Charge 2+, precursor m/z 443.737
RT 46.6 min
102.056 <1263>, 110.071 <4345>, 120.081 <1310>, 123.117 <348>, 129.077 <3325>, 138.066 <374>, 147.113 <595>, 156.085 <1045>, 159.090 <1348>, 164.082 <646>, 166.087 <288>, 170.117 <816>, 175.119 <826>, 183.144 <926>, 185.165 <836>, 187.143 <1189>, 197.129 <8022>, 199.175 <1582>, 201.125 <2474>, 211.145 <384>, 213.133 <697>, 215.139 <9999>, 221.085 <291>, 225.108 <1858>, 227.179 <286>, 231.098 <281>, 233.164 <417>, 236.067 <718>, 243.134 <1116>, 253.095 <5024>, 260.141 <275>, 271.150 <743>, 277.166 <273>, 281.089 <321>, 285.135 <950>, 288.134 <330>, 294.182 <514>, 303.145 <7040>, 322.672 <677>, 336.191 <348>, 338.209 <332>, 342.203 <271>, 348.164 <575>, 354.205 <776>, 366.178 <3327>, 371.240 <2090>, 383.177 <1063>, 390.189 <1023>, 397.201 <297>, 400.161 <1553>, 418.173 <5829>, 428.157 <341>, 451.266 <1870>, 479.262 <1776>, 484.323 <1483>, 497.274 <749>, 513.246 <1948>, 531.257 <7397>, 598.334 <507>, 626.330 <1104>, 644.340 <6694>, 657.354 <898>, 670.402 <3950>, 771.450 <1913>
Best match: EILLDHF
Confidence: near certain, 98%
Modifications: none
Molecular formula: C42H63N9O12
Matched intensity: 56%
Bond coverage: 5 of 6
Neutral mass: 885.459 Da
Residues whose order the peaks leave open: E1-I2
Labelled peaks:
215.139,a2
531.257,y4
303.145,y2
644.340,y5
418.173,y3
253.095,int(DH)
110.071,H immonium
366.178,int(LDH)
513.246,y4-H2O
479.262,int(LLDH)
400.161,y3-H2O
120.081,F immonium
102.056,a1
243.134,b2
626.330,y5-H2O
285.135,y2-H2O
322.672,y5 2+
338.209,b3-H2O
166.087,y1
342.203,int(LLD)

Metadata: Peptides were produced with trypsin as the protease.